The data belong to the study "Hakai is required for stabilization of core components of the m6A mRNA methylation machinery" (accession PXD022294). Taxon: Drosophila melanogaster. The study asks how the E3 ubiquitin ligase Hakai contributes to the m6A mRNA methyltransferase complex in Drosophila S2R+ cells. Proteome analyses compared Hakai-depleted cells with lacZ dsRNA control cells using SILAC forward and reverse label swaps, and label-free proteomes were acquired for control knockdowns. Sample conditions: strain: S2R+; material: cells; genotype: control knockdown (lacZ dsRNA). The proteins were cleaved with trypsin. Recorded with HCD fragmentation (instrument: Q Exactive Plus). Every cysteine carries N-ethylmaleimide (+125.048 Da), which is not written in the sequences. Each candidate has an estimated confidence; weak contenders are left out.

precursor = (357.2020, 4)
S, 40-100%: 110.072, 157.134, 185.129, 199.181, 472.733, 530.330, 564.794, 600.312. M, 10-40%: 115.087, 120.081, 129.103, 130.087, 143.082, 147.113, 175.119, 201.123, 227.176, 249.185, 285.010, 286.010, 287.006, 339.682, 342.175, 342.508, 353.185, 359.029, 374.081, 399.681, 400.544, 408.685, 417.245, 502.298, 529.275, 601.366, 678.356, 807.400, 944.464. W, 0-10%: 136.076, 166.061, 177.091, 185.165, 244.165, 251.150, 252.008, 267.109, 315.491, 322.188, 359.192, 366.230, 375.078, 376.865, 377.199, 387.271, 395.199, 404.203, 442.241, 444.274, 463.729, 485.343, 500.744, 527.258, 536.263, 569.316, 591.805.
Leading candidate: LLAAIHEYRPDK
P(correct): 99%
Molecular formula: C65H104N18O18
Mass error: +0.9 ppm
Cleavages seen: 8 of 11
Precursor neutral mass: 1424.779 Da
Residues whose order the peaks leave open: Y8-R9, P10-D11
Matched peaks: {"110.072": "imm H", "115.087": "internal-AA-CO", "129.103": "y(1)-H2O", "130.087": "y(1)-NH3", "136.076": "imm Y", "143.082": "internal-AA", "147.113": "y(1)", "157.134": "internal-LA-CO", "185.129": "internal-LA", "199.181": "a(2)", "227.176": "b(2)", "251.150": "internal-IH", "267.109": "internal-HE", "315.491": "y(7)+++", "322.188": "internal-AIH", "339.682": "y(5)++", "353.185": "y(8)+++", "359.192": "y(3)", "376.865": "y(9)+++", "377.199": "y(9)+++ M+1", "395.199": "y(6)-H2O++", "400.544": "y(10)+++", "404.203": "y(6)++", "463.729": "y(7)-H2O++", "472.733": "y(7)++", "529.275": "y(8)++", "564.794": "y(9)++", "591.805": "y(10)-NH3++", "600.312": "y(10)++", "678.356": "y(5)", "807.400": "y(6)", "944.464": "y(7)"}